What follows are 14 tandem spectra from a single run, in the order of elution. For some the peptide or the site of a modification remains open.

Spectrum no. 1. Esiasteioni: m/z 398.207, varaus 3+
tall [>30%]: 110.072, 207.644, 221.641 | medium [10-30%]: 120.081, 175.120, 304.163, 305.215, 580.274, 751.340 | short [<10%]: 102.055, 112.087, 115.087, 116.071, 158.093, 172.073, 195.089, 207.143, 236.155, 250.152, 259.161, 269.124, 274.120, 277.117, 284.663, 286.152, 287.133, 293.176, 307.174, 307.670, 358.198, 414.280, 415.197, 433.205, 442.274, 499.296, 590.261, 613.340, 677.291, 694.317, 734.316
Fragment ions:
imm. E 102.055
imm. H 110.072
imm. R-NH3 112.087
imm. F 120.081
y1-NH3 158.093
internal GN 172.073
y1 175.120
b1(2+) 221.641
b2(2+) 250.152
internal FE 277.117
y2-H2O 286.152
y2-NH3 287.133
y2 304.163
intact tag 305.215
b3(2+) 307.174
a1 414.280
y3-H2O 415.197
y3 433.205
b1 442.274
b2 499.296
y4 580.274
b3 613.340
y5-NH3 677.291
y5 694.317
y6-NH3 734.316
y6 751.340
Candidate: (+304.21)-HGNFEER (firm, 99%)
Share of listed intensity explained: 67%

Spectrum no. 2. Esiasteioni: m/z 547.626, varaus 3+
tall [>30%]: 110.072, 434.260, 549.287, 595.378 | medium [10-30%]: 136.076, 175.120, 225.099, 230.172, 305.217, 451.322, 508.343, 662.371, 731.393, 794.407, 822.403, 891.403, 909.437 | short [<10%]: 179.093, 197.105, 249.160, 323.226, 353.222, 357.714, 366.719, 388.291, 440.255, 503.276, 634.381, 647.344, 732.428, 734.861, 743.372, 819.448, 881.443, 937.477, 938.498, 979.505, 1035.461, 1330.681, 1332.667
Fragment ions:
imm. H 110.072
internal SH-CO 197.105
internal SH 225.099
intact tag 305.217
y4-H2O(2+) 357.714
y4(2+) 366.719
b1 434.260
y1 451.322
y2 508.343
b2 549.287
y3 595.378
a3 634.381
b3 662.371
y4 732.428
a4 794.407
b4 822.403
a5 881.443
b5 909.437
y6 979.505
Candidate: (+304.21)-EDLC(+57.02)SHSGK(+304.21) (firm, 99%)
Share of listed intensity explained: 74%

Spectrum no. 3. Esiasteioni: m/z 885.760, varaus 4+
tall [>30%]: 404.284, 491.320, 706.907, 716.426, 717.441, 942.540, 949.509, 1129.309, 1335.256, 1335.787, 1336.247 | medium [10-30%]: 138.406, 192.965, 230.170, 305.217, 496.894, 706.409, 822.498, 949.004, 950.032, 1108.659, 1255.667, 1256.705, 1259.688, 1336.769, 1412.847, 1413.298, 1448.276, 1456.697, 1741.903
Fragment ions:
intact tag 305.217
b1 404.284
b2 491.320
y11(2+) 706.409
y11(2+)+i 706.907
b4 716.426
b10(2+) 822.498
y16(2+) 949.004
y16(2+)+i 949.509
Candidate: (+304.21)-VSPQPPLSTK(+304.21)PSTAEPRPPAGEAQGK(+304.21) (tentative, 60%)

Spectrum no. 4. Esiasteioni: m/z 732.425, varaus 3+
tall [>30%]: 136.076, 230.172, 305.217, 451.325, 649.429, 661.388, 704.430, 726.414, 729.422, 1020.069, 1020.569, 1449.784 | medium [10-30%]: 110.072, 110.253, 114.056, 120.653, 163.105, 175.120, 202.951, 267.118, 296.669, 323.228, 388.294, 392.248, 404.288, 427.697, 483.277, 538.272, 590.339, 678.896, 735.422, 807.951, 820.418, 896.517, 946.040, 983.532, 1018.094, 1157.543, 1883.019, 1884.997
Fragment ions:
b1 404.288
y1 451.325
b3 590.339
y4 726.414
b4-NH3 729.422
b11(2+) 735.422
y6 896.517
y11 1449.784
Candidate: (+304.21)-VADRPVTQQGLSGMK(+304.21) (good, 90%)
Share of listed intensity explained: 25%

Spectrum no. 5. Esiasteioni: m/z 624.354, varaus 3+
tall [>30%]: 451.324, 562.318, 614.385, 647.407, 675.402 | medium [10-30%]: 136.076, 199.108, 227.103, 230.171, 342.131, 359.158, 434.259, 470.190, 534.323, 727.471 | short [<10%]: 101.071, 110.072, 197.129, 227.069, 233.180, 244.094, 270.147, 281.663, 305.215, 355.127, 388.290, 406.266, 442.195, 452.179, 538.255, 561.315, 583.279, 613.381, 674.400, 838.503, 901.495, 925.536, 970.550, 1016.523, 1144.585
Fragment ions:
imm. Q 101.071
imm. Y 136.076
internal PE-CO 199.108
internal PE 227.103
internal DQ 244.094
intact tag 305.215
internal PED 342.131
a1 406.266
b1 434.259
y1 451.324
internal PEDQ 470.190
a2 534.323
b2 562.318
internal PEDQL 583.279
y2 614.385
a3 647.407
b3 675.402
y3 727.471
y4-NH3 838.503
b5 901.495
y5 970.550
b6 1016.523
b7 1144.585
Candidate: (+304.21)-EQIPEDQLYK(+304.21) (firm, 99%)
Share of listed intensity explained: 88%

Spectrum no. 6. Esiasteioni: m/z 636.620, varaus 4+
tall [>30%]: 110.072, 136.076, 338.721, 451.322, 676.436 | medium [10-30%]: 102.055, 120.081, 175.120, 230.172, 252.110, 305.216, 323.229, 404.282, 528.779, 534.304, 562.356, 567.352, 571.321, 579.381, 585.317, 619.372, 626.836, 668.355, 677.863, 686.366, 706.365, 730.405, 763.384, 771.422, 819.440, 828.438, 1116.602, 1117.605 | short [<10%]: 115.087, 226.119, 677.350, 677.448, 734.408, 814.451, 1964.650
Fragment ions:
imm. H 110.072
internal PQ 226.119
intact tag 305.216
y3(2+) 338.721
y1 451.322
b7(2+) 528.779
y2-NH3 562.356
y2 579.381
b8(2+) 585.317
b9-H2O(2+) 626.836
y3 676.436
b10(2+) 686.366
b12(2+) 771.422
b13-H2O(2+) 819.440
b13(2+) 828.438
Candidate: (+304.21)-HNVADSQITTIGNLVPQK(+304.21) (good, 90%)
Share of listed intensity explained: 56%

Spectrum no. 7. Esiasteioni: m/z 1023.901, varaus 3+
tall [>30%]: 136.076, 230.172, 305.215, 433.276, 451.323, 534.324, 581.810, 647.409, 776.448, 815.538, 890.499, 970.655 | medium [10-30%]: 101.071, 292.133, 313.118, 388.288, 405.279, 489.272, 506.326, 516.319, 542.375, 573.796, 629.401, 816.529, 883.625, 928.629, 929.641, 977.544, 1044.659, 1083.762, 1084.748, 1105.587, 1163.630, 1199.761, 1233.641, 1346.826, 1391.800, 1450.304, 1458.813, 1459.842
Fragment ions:
imm. Q 101.071
imm. Y 136.076
internal YQ 292.133
intact tag 305.215
a1 405.279
b1 433.276
y1 451.323
a2 506.326
b2-H2O 516.319
b2 534.324
y4(2+) 542.375
b3-H2O 629.401
b3 647.409
b4 776.448
y2 883.625
b5 890.499
y3 970.655
b7 1105.587
b9 1233.641
Candidate: (+304.21)-QTIENSQGAYQEAFDISK(+304.21)K(+304.21) (firm, 99%)
Share of listed intensity explained: 61%

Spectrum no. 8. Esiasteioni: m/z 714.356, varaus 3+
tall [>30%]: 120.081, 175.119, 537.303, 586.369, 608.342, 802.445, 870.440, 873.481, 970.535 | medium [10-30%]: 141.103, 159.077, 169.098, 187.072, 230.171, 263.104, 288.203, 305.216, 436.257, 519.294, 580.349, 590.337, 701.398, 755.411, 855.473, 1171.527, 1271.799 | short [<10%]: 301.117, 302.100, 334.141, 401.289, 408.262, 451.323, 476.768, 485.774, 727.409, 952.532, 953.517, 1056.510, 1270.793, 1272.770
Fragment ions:
imm. F 120.081
internal PA-CO 141.103
internal DA-CO 159.077
internal PA 169.098
y1 175.119
internal DA 187.072
internal FD 263.104
y2 288.203
internal DNA 301.117
internal DAD 302.100
intact tag 305.216
internal AFD 334.141
y3 401.289
a1 408.262
b1 436.257
y9-H2O(2+) 476.768
y9(2+) 485.774
b2-H2O 519.294
b2 537.303
a3 580.349
y5 586.369
b3-H2O 590.337
b3 608.342
y6 701.398
b4 755.411
y7 802.445
y8-H2O 855.473
b5 870.440
y8 873.481
y9-H2O 952.532
y9-NH3 953.517
y9 970.535
b7 1056.510
b8 1171.527
Candidate: (+304.21)-MTAFDADDPATDNALLR (firm, 99%)
Share of listed intensity explained: 94%

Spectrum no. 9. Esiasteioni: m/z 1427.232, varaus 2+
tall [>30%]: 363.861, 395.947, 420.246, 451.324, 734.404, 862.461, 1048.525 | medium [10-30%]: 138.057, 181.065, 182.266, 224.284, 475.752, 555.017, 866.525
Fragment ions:
b1 420.246
y1 451.324
b4 734.404
b5 862.461
y5 866.525
b7 1048.525
Candidate: (+304.21)-DLNSQADSLMTSSAFDTSQVK(+304.21) (good, 90%)
Share of listed intensity explained: 58%

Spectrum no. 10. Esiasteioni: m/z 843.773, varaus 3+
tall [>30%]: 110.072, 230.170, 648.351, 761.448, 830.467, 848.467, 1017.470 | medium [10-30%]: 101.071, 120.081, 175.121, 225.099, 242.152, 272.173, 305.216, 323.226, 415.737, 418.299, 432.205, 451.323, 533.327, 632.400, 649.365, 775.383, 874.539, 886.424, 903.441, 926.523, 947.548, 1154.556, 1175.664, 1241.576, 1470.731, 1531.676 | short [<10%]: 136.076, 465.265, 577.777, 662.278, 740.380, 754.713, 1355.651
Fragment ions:
imm. Q 101.071
imm. H 110.072
y1 175.121
internal SH 225.099
internal QL 242.152
y2 272.173
intact tag 305.216
b1 418.299
y3 432.205
b2 533.327
y9(2+) 577.777
b3 648.351
b4 761.448
y6 775.383
b5-H2O 830.467
b5 848.467
y7-NH3 886.424
y7 903.441
b6 947.548
y8 1017.470
y9 1154.556
b8 1175.664
y10 1241.576
Candidate: (+304.21)-LDDLSVLDLSHNQLTEC(+57.02)PR (firm, 99%)
Share of listed intensity explained: 73%

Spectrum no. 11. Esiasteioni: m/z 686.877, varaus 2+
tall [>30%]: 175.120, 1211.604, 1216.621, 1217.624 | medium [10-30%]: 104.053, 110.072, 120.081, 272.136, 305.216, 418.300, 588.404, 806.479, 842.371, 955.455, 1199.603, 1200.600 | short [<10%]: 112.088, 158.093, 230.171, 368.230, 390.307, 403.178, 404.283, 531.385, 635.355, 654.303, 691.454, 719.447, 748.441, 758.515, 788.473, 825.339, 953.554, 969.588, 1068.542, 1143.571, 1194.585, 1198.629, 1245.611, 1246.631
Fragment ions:
imm. M 104.053
imm. R-NH3 112.088
imm. F 120.081
y1-NH3 158.093
y1 175.120
y2-NH3 272.136
intact tag 305.216
a1 390.307
y3-NH3 403.178
b1 418.300
b2 531.385
b3 588.404
y5 654.303
a4 691.454
b4 719.447
b5-H2O 788.473
b5 806.479
y7-NH3 825.339
y7 842.371
b6 953.554
y8 955.455
b8 1198.629
Candidate: (+304.21)-LLGMSFMNR (firm, 99%)
Share of listed intensity explained: 45%

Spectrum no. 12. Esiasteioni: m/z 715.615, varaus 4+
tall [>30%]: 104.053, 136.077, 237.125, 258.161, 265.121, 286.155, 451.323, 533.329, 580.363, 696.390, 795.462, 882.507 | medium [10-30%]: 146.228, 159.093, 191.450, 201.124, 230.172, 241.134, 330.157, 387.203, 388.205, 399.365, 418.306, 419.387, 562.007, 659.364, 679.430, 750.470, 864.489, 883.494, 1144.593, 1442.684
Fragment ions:
imm. M 104.053
imm. Y 136.077
internal SI 201.124
b1 418.306
y1 451.323
b2 533.329
y2 580.363
y3 679.430
b3 696.390
y4 750.470
b4 795.462
b5-H2O 864.489
Candidate: (+304.21)-LDYVSMMC(+57.02)NEQAYSIAVEK(+304.21) (good, 90%)
Share of listed intensity explained: 48%

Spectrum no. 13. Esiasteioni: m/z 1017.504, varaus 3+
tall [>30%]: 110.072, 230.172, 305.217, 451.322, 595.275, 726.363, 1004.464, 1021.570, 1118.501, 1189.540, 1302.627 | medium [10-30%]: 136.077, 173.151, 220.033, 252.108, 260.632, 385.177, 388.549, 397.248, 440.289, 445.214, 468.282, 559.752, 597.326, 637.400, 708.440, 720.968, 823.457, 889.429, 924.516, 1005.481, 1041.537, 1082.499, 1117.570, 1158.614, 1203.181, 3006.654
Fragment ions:
imm. H 110.072
imm. Y 136.077
internal NH 252.108
intact tag 305.217
a1 440.289
y1 451.322
b1 468.282
b2 597.326
y2 637.400
y3 708.440
b3 726.363
y4 823.457
b4 889.429
y5 924.516
b5 1004.464
y6 1021.570
b6 1118.501
y7 1158.614
b7 1189.540
b8 1302.627
Candidate: (+304.21)-YEEYDNAIITMMNHPTDAWK(+304.21) (firm, 99%)
Share of listed intensity explained: 71%

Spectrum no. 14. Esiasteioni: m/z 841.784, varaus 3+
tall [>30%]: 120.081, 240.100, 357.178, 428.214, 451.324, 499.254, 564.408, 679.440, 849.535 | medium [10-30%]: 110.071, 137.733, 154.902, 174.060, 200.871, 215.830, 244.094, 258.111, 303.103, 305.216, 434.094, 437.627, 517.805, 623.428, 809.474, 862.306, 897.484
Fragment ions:
imm. F 120.081
b2-H2O 240.100
internal DQ 244.094
b2 258.111
intact tag 305.216
b3 357.178
b4 428.214
y1 451.324
b5 499.254
y2 564.408
y3 679.440
y5 849.535
Candidate: (+42.01)-SQVAAESTAGLDQQFVGLDLK(+304.21) (good, 90%)
Share of listed intensity explained: 72%

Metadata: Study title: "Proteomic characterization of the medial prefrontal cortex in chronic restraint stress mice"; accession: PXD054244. Sample from Mus musculus. Sample details: material: medial prefrontal cortex. Protease: trypsin. Acquisition was done on Orbitrap Fusion Lumos.